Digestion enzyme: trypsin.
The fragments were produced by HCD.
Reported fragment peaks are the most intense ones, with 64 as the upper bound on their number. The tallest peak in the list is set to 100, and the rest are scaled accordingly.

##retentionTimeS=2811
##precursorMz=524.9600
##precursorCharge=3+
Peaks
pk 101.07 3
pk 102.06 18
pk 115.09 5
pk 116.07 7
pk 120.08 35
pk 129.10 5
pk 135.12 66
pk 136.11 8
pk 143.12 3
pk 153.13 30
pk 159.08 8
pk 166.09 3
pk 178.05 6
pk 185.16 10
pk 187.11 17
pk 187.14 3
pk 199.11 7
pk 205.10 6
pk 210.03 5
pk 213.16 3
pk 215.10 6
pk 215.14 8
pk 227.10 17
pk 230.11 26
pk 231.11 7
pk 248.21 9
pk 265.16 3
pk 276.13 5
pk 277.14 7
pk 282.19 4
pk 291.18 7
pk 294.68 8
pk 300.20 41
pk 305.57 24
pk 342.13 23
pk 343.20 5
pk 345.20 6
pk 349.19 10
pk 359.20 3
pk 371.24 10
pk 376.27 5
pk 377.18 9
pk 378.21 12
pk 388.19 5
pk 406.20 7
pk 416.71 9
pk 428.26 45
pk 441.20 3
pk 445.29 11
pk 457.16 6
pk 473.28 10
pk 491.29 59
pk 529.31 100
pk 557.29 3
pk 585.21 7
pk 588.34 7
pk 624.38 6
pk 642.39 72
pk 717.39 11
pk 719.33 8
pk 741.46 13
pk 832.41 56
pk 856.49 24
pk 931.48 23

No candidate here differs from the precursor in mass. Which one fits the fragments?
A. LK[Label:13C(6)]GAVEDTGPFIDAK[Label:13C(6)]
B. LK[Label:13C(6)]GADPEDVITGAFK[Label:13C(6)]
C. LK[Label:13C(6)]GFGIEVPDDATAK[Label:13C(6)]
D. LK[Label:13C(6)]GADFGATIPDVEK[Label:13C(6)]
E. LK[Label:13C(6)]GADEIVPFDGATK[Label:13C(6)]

Answer: B
Per candidate, the matched b and y ions number 3 for A, 19 for B, 2 for C, 4 for D and 4 for E.

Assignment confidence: very high
Matched peaks: E immonium 102.06 | F immonium 120.08 | y1-H2O 135.12 | y1-NH3 136.11 | y1 153.13 | int. TG 159.08 | int. VI-CO 185.16 | int. DV-CO 187.11 | int. IT-CO 187.14 | int. PE-CO 199.11 | int. VI 213.16 | int. DV 215.10 | int. IT 215.14 | int. PE 227.10 | int. TGA 230.11 | b2 248.21 | y5++ 265.16 | int. GAF 276.13 | y2-H2O 282.19 | b6++ 294.68 | y2 300.20 | int. DPE 342.13 | int. ITGA 343.20 | b7++ 359.20 | y3 371.24 | b4 376.27 | int. TGAF 377.18 | int. K[Label:13C(6)]GAD 378.21 | b8++ 416.71 | y4 428.26 | int. PEDV 441.20 | int. DPED 457.16 | b5-H2O 473.28 | b5 491.29 | y5 529.31 | b6 588.34 | y6-H2O 624.38 | y6 642.39 | b7 717.39 | y7 741.46 | b8 832.41 | y8 856.49 | b9 931.48